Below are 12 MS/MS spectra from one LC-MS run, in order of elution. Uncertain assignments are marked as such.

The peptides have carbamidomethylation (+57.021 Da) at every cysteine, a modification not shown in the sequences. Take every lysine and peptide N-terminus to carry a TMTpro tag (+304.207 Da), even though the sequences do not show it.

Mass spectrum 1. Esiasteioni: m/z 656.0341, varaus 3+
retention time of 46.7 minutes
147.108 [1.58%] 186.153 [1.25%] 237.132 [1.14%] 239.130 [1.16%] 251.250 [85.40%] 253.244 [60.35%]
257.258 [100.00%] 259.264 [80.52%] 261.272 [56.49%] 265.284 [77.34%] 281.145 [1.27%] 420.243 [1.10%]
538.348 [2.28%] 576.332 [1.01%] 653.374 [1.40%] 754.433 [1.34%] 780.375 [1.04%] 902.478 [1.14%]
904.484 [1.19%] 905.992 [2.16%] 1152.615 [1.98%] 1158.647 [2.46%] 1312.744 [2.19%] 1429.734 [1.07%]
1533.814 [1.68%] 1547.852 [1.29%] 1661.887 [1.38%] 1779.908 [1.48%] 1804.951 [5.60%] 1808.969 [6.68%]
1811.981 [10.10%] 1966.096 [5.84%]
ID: DSSGEKTDSK
Conf.: 0.90
Theoretical neutral mass: 1965.0836 Da
Ion assignments:
420.24 b1
538.35 y2
653.37 y3
754.43 y4
780.38 b5
1966.10 parent

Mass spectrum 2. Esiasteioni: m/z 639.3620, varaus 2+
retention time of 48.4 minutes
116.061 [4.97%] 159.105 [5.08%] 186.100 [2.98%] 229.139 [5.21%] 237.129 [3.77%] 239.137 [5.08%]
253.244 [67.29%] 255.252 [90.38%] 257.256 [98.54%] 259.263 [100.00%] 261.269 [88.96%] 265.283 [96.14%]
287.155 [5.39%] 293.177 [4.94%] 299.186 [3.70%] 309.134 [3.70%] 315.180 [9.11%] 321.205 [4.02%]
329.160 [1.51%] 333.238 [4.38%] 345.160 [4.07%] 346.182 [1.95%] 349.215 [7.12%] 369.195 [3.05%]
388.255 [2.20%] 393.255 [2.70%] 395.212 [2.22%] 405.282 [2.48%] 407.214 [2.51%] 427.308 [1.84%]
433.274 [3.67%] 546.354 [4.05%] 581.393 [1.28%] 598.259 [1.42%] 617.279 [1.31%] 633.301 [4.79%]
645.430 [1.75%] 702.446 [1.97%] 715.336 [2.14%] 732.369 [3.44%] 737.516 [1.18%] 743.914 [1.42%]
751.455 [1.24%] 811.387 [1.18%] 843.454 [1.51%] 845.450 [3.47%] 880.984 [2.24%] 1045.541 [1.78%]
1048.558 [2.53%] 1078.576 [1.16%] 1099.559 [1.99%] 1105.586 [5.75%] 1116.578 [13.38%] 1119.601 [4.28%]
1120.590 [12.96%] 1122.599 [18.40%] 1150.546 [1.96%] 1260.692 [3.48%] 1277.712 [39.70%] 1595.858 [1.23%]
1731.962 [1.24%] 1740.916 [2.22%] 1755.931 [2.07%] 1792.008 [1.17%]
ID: QIVGTENGR
Conf.: 0.90
Theoretical neutral mass: 1276.7060 Da
Ion assignments:
329.16 y3-NH3
346.18 y3
405.28 a1
433.27 b1
546.35 b2
633.30 y6
645.43 b3
702.45 b4
715.34 y7-NH3
732.37 y7
845.45 y8
1277.71 parent

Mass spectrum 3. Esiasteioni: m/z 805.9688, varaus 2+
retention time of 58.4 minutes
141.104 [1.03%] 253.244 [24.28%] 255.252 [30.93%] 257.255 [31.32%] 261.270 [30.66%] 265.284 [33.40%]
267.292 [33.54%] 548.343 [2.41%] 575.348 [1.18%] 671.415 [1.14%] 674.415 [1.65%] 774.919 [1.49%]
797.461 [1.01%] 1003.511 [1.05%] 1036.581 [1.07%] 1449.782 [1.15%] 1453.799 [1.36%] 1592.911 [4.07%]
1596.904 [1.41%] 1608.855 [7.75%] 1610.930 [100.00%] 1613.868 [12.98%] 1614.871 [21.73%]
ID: AQAVEQQTK
Conf.: 0.90
Theoretical neutral mass: 1609.9285 Da
Ion assignments:
575.35 b3
674.42 b4
797.46 parent-NH3^2
1036.58 y6
1610.93 parent

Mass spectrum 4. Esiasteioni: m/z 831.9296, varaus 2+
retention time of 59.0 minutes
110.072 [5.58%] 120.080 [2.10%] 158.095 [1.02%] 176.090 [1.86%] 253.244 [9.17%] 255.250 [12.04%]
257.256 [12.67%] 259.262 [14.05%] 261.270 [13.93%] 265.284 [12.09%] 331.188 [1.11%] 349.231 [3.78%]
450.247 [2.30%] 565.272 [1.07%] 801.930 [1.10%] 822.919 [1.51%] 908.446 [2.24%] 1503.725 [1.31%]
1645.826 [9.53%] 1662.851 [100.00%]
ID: NQAHTLEDFQR
Conf.: 0.90
Theoretical neutral mass: 1661.8446 Da
Ion assignments:
110.07 Imm-H
120.08 Imm-F
158.10 y1-NH3
450.25 y3
565.27 y4
822.92 parent-H2O^2
908.45 y7
1662.85 parent

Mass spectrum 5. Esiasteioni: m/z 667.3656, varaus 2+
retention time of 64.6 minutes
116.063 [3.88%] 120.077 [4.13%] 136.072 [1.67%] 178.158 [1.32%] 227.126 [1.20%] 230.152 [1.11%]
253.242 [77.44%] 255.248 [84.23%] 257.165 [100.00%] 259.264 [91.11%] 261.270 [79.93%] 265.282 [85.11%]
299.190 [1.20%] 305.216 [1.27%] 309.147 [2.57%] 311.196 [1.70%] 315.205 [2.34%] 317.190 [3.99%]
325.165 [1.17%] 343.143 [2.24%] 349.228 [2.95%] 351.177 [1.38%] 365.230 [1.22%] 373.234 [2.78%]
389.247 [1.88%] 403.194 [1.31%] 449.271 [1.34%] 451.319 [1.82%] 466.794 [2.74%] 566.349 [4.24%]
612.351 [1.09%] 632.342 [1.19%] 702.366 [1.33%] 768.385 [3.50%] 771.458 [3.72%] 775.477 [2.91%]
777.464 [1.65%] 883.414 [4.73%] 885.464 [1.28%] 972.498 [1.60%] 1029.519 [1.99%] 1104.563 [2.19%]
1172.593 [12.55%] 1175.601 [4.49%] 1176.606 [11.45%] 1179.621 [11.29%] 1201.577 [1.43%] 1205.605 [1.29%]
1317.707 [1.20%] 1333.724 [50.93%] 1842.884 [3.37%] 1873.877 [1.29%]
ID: GSFGDDK
Conf.: 0.90
Theoretical neutral mass: 1332.7171 Da
Ion assignments:
305.22 cleaved tag
449.27 b2
451.32 y1
566.35 y2
768.39 b5
883.41 b6
885.46 y5
972.50 y6
1333.72 parent

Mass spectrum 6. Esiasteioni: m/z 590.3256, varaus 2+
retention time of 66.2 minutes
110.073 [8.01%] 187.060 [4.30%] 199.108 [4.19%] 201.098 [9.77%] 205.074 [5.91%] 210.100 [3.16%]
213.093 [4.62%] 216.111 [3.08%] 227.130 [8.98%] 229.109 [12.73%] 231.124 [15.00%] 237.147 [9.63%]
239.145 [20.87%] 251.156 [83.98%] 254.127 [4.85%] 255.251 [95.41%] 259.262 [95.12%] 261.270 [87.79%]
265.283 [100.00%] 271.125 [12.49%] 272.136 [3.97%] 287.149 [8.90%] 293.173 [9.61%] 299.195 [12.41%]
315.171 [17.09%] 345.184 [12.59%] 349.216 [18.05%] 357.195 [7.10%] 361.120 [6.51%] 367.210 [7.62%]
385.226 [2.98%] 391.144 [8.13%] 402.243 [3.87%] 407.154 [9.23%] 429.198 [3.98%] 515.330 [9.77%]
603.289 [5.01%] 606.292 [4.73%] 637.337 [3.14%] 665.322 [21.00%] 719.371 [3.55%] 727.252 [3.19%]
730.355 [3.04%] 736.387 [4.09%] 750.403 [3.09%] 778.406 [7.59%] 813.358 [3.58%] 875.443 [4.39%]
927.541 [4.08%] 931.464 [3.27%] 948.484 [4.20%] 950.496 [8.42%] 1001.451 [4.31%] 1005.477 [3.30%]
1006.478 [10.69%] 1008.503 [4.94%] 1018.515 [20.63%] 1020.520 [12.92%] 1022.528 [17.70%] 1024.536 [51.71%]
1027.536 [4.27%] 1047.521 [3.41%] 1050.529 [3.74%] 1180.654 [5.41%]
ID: CAELLNR
Conf.: 0.40
Could also be: ACELLNR (0.35)
Ion assignments (top candidate):
272.14 y2-NH3
385.23 y3-NH3
402.24 y3
515.33 y4
637.34 a3
665.32 b3
778.41 b4

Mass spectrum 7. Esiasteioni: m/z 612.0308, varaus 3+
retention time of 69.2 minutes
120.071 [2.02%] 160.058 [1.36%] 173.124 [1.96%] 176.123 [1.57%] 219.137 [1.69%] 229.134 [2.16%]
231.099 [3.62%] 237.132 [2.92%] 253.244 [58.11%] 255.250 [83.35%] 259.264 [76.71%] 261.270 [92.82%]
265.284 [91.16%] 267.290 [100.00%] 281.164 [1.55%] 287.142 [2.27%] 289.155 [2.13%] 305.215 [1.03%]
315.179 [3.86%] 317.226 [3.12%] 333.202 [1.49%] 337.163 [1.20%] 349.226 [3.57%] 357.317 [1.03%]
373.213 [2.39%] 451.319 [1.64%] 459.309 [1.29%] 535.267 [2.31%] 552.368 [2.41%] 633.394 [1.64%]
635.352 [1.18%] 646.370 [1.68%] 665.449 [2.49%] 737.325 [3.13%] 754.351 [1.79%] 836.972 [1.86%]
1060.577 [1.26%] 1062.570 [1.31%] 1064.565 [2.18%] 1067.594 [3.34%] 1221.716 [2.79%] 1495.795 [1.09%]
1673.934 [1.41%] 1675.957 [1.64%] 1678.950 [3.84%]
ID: DDSDKLTK
Conf.: 0.90
Theoretical neutral mass: 1833.0665 Da
Ion assignments:
305.22 cleaved tag
451.32 y1
535.27 b2
552.37 y2
665.45 y3
737.33 b4

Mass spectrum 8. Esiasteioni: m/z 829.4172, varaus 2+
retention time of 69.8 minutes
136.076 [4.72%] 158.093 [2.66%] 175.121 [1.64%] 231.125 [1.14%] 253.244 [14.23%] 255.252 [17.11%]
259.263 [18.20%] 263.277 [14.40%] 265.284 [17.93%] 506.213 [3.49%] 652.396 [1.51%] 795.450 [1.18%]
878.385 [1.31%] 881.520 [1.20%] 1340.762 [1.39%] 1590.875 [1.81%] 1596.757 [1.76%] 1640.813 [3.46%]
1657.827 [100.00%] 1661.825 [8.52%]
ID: ALYQTGVDNCGR
Conf.: 0.90
Theoretical neutral mass: 1656.8214 Da
Ion assignments:
136.08 Imm-Y
158.09 y1-NH3
175.12 y1
506.21 y4
652.40 b3
878.39 y8
881.52 b5

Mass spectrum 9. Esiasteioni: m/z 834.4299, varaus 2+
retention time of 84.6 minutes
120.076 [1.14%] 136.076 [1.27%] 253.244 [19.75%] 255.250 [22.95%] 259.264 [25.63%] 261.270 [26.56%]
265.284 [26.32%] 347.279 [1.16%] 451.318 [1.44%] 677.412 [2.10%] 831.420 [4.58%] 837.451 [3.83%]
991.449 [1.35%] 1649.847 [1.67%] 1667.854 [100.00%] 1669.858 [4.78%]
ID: TFYDCPEK
Conf.: 0.90
Theoretical neutral mass: 1666.8522 Da
Ion assignments:
136.08 Imm-Y
451.32 y1
677.41 y3
831.42 b4
837.45 y4
991.45 b5
1667.85 parent

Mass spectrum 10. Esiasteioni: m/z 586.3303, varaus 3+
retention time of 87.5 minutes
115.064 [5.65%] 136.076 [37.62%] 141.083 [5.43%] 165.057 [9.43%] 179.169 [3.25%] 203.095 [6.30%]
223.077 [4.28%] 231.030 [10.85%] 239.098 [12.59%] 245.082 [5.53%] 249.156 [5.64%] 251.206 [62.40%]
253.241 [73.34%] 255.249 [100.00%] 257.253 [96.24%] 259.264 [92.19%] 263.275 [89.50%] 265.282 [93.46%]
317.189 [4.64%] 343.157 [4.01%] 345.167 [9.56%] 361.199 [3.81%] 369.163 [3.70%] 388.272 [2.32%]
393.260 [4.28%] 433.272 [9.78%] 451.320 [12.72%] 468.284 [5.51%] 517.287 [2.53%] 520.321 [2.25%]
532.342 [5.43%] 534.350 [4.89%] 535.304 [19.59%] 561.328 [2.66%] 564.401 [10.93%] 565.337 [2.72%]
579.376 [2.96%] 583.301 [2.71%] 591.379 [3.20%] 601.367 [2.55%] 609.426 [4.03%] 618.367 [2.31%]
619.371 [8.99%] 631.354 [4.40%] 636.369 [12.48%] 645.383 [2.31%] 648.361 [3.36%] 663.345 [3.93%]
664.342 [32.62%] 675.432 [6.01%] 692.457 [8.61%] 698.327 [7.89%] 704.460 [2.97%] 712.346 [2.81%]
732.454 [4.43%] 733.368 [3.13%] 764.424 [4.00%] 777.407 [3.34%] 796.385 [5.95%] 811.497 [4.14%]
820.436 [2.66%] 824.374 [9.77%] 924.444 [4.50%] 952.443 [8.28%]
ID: TEECQLQLK
Conf.: 0.90
Theoretical neutral mass: 1755.9686 Da
Ion assignments:
451.32 y1
517.29 b2-H2O
535.30 b2
564.40 y2
664.34 b3
675.43 y3-NH3
692.46 y3
796.39 a4
824.37 b4
952.44 b5

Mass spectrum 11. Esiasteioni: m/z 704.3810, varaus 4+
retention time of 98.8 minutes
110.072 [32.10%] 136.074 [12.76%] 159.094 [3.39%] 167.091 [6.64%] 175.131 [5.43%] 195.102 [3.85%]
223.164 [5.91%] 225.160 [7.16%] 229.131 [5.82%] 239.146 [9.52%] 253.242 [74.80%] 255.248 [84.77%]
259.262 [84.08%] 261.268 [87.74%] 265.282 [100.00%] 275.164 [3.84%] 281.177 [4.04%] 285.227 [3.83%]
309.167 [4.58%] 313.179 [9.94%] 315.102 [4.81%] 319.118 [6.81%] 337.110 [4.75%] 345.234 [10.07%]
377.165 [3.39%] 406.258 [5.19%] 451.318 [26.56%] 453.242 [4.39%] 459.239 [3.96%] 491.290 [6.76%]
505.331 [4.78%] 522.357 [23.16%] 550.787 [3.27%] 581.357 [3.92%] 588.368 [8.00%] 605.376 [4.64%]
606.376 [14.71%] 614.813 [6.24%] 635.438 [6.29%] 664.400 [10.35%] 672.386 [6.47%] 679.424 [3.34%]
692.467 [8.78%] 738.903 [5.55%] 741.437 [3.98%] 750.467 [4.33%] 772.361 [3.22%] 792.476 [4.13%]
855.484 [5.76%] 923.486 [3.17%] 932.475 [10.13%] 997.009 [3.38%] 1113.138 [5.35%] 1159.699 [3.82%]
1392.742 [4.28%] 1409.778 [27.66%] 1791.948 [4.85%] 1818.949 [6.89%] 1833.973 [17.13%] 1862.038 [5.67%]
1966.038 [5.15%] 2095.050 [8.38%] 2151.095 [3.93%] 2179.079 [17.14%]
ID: TVTVSQDEGVRPSTTMEGLAK
Conf.: 0.90
Theoretical neutral mass: 2813.5090 Da
Ion assignments:
406.26 b1
451.32 y1
505.33 b2
522.36 y2
588.37 b3-H2O
606.38 b3
635.44 y3
692.47 y4
738.90 b11^2
792.48 b5
923.49 b15-NH3^2

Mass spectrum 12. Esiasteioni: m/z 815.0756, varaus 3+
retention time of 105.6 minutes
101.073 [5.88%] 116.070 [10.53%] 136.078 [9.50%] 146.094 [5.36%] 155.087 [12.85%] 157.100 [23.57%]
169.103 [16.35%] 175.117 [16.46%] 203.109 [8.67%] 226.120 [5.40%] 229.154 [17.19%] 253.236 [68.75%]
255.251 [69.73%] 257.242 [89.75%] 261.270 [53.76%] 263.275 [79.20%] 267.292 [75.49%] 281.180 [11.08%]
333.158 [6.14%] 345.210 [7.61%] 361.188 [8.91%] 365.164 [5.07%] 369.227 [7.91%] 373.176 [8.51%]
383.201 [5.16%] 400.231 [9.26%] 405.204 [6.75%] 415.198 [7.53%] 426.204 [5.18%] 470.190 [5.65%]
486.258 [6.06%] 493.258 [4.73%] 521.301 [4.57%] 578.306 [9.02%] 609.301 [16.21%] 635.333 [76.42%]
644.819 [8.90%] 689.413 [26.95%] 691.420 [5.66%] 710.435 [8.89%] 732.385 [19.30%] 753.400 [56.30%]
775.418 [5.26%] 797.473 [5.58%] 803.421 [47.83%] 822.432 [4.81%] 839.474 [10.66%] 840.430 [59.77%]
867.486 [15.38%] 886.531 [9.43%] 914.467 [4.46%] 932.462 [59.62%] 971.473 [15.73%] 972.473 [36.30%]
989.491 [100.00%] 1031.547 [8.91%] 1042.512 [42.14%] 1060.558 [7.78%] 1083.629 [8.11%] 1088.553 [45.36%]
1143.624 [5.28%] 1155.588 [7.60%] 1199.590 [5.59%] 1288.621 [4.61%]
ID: DTGGPAEGVEALAMSPQQPQR
Conf.: 0.99
Theoretical neutral mass: 2442.2134 Da
Ion assignments:
175.12 y1
226.12 internal PQ
383.20 y3-NH3
400.23 y3
578.31 b3
635.33 b4
732.39 b5
753.40 y6
803.42 b6
822.43 y7-H2O
840.43 y7
914.47 b7-H2O
932.46 b7
971.47 y8
989.49 b8
1042.51 y9
1060.56 a9
1088.55 b9
1155.59 y10
1199.59 b10-H2O
1288.62 b11

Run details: This sample is of Cricetulus griseus origin. The study examines how S-sulfocysteine, a cysteine derivative used in feeds, is taken up and metabolized by antibody-producing CHO-K1 GS cells during a fed-batch process. Cells fed cysteine or S-sulfocysteine were sampled over culture days for metabolomics and TMT-based proteomics. These runs are high-pH fractions of one TMT-multiplexed day-10 proteome sample. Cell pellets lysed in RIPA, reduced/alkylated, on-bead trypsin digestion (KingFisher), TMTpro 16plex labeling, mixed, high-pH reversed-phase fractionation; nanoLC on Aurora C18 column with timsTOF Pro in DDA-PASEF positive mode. Conditions of this sample: run type: fraction series; strain: CHO-K1 GS; material: cells; extract: tryptic peptides, high pH reversed-phase fraction; fraction: fraction 2. Proteolysis was carried out with trypsin. What were the spectra measured on? timsTOF Pro.